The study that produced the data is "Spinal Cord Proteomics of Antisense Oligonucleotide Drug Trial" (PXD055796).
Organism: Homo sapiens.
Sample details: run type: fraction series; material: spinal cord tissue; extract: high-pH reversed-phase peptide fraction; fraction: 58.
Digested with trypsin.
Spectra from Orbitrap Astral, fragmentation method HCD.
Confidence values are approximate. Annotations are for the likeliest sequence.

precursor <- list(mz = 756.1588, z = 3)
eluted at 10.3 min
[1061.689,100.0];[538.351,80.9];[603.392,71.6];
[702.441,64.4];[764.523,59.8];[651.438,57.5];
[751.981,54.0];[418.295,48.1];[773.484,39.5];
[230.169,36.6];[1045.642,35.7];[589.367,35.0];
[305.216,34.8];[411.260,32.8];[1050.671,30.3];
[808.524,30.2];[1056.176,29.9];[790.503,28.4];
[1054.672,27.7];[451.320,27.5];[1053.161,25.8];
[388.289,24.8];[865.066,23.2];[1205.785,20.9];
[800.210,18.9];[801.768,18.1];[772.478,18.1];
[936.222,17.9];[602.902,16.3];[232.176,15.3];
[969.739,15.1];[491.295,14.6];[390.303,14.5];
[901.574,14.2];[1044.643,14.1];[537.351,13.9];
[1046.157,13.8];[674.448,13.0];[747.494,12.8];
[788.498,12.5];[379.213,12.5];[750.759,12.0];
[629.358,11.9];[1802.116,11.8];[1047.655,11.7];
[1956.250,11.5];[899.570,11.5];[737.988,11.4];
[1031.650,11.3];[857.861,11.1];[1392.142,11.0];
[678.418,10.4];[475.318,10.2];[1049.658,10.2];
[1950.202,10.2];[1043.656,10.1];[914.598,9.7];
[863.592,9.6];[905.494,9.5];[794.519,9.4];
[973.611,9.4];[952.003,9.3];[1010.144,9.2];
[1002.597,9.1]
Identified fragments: 1061.689: y7+ | 538.351: y2+ | 603.392: b6++ | 702.441: b4+ | 764.523: y4+ | 651.438: y3+ | 751.981: b9++ | 418.295: b1+ | 773.484: b5+ | 589.367: b3+ | 305.216: cleaved tag | 411.260: internal PTVI | 808.524: b10++ | 451.320: y1+ | 865.066: b11++ | 1205.785: b6+ | 390.303: a1+ | 674.448: a4+ | 747.494: y8++ | 899.570: b12-H2O++ | 475.318: b2+ | 863.592: y5+
Best candidate: [+304.2071]-LGNLAK[+304.2071]PTVIISK[+304.2071]
Match confidence: 99%
Elemental formula: C86[13C]21H187N19[15N]6O26
Calculated mass: 2265.4606 Da
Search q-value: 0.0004
From protein: Myelin P2 protein (PMP2, P02689)
Location: 33-45
Species: Homo sapiens
Measured neutral mass: 2265.455 Da
Order not shown by the fragments: P7-T8